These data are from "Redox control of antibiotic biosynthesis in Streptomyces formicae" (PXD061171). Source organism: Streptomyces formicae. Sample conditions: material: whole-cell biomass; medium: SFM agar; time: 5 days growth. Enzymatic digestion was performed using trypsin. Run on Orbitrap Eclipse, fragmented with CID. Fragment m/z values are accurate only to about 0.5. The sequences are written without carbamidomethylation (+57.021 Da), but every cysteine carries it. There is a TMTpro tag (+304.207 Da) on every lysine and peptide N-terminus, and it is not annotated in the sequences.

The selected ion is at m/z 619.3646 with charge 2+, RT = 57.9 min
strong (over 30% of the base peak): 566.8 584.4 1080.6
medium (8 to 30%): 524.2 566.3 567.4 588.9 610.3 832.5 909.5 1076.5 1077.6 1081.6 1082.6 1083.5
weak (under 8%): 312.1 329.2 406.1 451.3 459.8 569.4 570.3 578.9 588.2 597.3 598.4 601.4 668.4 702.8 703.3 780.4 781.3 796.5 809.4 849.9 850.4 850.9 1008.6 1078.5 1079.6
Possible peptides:
1. TYVGALPGR	strong
Modifications: only the fixed ones
Chemical formula: C50[13C]7H93N13[15N]2O15
Cleavages seen: 5 of 8
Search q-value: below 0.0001
From protein: Lon protease (lon, A0ABY3WGJ4)
Taxon: Streptomyces formicae
Observed mass: 1236.715 Da
Residues the ladder does not order: G4-A5, P7-R9
Peak identities:
- y3, 329.2
- y6, 570.3
- y8, 832.5
- b2, 569.4
- b3, 668.4
- b5, 796.5
- b6, 909.5
- y3-NH3, 312.1
- p-H2O++, 610.3